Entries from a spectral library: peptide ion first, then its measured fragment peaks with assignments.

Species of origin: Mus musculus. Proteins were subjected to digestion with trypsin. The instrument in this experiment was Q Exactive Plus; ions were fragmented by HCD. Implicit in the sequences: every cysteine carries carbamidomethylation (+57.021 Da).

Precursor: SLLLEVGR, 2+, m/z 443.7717
[70.066:383]
[72.081:361] = immonium V
[74.061:61]
[75.056:27]
[84.045:107] = immonium E-H2O
[84.081:128]
[86.097:999] = immonium L/I
[87.056:57]
[88.039:31]
[97.468:23]
[101.071:63]
[102.055:105] = immonium E
[104.053:34]
[110.071:135]
[112.087:27] = immonium R-NH3
[116.071:25]
[120.081:380]
[129.066:24]
[129.102:135]
[130.065:37]
[130.086:61]
[136.076:134]
[143.118:52]
[147.113:90]
[158.092:31] = y(1)-NH3
[159.092:50]
[169.061:28]
[169.133:56]
[173.128:411] = a(2)
[175.119:134] = y(1)
[183.113:23] = b(2)-H2O
[185.165:35]
[186.087:56]
[187.144:31]
[197.128:52]
[199.180:92] = internal LL-CO
[200.139:117]
[201.087:23]
[201.123:245] = b(2)
[213.159:28]
[215.139:55] = internal LE-CO
[218.150:29]
[221.128:61]
[227.174:50] = internal LL
[228.134:32]
[229.117:24] = internal EV
[235.106:26]
[243.134:31] = internal LE
[260.197:28]
[314.208:36] = b(3)
[331.208:82] = y(3)
[355.243:26]
[381.212:31]
[398.286:30]
[426.287:47]
[460.251:170] = y(4)
[474.279:32]
[518.310:73]
[555.325:44] = y(5)-H2O
[573.335:222] = y(5)
[587.364:27]
[639.322:38]
[658.406:35]
[686.418:203] = y(6)
Probability correct: 95%

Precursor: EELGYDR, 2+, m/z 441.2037
[70.066:230]
[72.081:197]
[74.060:55]
[84.045:233] = immonium E-H2O
[84.081:119]
[86.097:999] = immonium L/I
[87.056:27]
[101.071:46]
[102.055:147] = a(1)
[110.071:78]
[112.087:30] = immonium R-NH3
[115.087:23]
[116.071:69]
[120.081:348]
[129.065:47]
[129.102:164]
[130.050:22]
[130.086:63]
[131.081:26]
[136.075:287] = immonium Y
[141.102:22]
[143.118:26] = internal LG-CO
[147.112:94]
[158.092:54] = y(1)-NH3
[167.081:50]
[171.112:37] = internal LG
[175.118:304] = y(1)
[193.097:53] = internal GY-CO
[195.075:123]
[197.128:40]
[201.122:24]
[204.133:21]
[213.086:110]
[219.149:50]
[221.092:23] = internal GY
[221.127:32]
[231.096:183] = a(2)
[241.081:143] = b(2)-H2O
[244.165:46]
[259.092:95] = b(2)
[273.118:65] = y(2)-NH3
[283.143:69]
[290.145:134] = y(2)
[308.161:19]
[312.160:25] = y(5)^2
[338.181:20]
[354.164:44] = b(3)-H2O
[387.711:34]
[391.194:32]
[393.148:21]
[396.103:109]
[397.087:590]
[411.234:45]
[432.245:41]
[432.736:23]
[453.208:123] = y(3)
[457.150:31]
[475.196:24]
[491.238:21]
[493.203:38] = y(4)-NH3
[510.229:688] = y(4)
[609.287:27]
[620.212:21]
[623.312:278] = y(5)
Probability correct: 99%